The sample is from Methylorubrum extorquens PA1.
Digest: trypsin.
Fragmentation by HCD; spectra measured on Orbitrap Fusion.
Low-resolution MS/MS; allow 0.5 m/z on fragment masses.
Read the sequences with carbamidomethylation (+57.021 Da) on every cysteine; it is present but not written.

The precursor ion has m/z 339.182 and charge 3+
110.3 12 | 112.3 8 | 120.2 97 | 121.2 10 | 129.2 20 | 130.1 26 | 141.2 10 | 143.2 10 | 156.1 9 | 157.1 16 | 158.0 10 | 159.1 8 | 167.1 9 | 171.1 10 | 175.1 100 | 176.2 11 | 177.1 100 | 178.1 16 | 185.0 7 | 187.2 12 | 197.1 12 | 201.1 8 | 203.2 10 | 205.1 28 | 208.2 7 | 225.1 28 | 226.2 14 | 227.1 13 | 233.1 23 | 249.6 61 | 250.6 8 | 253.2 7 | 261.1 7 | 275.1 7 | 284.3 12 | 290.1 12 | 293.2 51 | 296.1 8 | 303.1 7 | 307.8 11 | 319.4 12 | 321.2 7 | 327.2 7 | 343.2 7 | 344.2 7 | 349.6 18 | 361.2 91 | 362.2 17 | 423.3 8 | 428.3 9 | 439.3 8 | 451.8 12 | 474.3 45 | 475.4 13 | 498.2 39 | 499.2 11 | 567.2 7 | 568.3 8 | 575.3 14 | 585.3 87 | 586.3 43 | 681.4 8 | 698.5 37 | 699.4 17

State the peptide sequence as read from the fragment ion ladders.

A precursor at m/z 339.182 with charge 3+ means a neutral mass of 1014.524 Da.

Reading the y ions from the C-terminus, with water plus a proton (19.018) as the start:
y1 175.1: +156.1 = R
y2 290.1: +115.0 = D
y3 361.2: +71.1 = A
y4 498.2: +137.0 = H
y5 585.3: +87.1 = S
y6 698.5: +113.2 = L/I
Spacing between the final y ion and MH+: 317.0 = maybe M + W; order not shown

The steps fix [317.0]LSHADR, where a mass stands for residues that they leave open. Leu and Ile weigh the same, so both are written L.

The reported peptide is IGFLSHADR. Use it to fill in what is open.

Gap 317.0 -> IGF (317.174)
Its calculated mass is 1014.525 Da, and the precursor gives 1014.524.

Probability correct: 0.99
Peak labels:
175.1 → y1 +R
290.1 → y2 +D
361.2 → y3 +A
498.2 → y4 +H
249.6 → y4^2
585.3 → y5 +S
293.2 → y5^2
698.5 → y6 +L
349.6 → y6^2
423.3 → y7^2 +F
451.8 → y8^2 +G
171.1 → b2 +IG
157.1 → y1-H2O
343.2 → y3-H2O
344.2 → y3-NH3
568.3 → y5-NH3
143.2 → a2
120.2 → immonium F
362.2 → y3 13C
499.2 → y4 13C
586.3 → y5 13C
699.4 → y6 13C